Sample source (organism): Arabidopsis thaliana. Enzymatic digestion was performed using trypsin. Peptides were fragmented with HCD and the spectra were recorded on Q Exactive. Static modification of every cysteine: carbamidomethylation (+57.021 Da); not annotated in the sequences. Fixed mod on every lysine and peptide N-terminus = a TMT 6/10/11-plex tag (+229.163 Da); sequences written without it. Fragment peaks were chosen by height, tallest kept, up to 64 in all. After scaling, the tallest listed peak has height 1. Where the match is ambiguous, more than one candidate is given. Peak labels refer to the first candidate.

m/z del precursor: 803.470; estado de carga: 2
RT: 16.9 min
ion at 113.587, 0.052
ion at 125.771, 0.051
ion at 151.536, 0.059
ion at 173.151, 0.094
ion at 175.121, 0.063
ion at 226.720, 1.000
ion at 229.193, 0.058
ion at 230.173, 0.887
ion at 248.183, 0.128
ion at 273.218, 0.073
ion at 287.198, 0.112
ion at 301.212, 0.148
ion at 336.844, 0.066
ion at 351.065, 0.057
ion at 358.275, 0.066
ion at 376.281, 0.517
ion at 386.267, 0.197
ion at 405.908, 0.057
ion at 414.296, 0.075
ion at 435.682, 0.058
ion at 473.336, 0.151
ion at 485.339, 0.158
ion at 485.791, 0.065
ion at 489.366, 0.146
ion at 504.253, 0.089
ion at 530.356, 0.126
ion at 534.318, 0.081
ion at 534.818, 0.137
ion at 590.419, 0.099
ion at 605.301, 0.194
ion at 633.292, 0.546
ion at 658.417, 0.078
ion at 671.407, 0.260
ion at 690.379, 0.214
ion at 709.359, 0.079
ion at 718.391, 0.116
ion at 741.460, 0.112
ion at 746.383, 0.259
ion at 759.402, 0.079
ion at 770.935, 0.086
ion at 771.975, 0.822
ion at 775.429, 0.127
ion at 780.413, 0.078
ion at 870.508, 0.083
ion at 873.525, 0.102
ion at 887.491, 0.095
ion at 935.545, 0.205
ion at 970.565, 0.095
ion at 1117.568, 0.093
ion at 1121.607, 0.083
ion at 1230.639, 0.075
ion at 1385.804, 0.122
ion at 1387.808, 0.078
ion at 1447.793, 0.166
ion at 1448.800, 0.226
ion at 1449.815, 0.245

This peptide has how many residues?
Peptide length = 11 residues.

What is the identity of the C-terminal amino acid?
Lysine, K.

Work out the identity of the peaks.
y1 +K (376.281), y2 +I (489.366), y3 +T (590.419), y6 +SEE (935.545), y8 +AD (1121.607), b1 +G (287.198), b2 +V (386.267), b3 +V (485.339), b5 +AD (671.407), b7 +SE (887.491), b9 +ET (1117.568), b10 +I (1230.639), a2 (358.275), intact tag (230.173)

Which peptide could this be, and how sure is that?
GVVADSEETIK
Match probability: 99%
Next best: -

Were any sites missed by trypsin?
Zero.